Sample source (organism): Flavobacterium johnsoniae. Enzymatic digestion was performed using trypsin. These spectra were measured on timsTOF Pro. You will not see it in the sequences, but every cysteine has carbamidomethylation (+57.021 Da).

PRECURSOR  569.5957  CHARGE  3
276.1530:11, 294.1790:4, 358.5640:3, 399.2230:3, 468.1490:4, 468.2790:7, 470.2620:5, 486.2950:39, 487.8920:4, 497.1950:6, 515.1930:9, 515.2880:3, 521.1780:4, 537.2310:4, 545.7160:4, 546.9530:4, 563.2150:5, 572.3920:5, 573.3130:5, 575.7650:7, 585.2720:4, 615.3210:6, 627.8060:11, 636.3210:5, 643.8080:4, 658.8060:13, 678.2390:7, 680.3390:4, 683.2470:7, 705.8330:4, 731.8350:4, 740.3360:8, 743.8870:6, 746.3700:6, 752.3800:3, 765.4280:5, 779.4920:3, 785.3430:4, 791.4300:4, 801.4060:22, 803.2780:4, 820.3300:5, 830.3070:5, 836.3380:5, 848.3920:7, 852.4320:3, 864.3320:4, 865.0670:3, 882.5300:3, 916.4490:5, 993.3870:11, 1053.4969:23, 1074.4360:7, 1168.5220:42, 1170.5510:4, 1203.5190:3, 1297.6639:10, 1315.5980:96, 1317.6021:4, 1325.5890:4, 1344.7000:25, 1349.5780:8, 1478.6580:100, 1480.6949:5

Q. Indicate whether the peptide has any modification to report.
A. No.

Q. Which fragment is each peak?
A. 276.15 is y2, 468.28 is y4-H2O, 486.30 is y4, 575.77 is y9-H2O^2+, 801.41 is y6, 916.45 is y7, 1053.50 is y8, 1074.44 is b8-H2O, 1168.52 is y9, 1315.60 is y10, 1478.66 is y11

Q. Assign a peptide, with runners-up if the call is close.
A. EVYFDHDWEPIEK (0.99)

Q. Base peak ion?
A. The signal at m/z 1478.6580 is annotated y11: the last 11 residues (YFDHDWEPIEK), charge 1+.

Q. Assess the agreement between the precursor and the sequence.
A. By calculation the m/z is 569.5947, which means an error of +1.7 ppm.

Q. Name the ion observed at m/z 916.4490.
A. At m/z 916.4490: y7, corresponding to the last 7 residues (DWEPIEK), charge 1+.

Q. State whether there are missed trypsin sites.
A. Count: 0.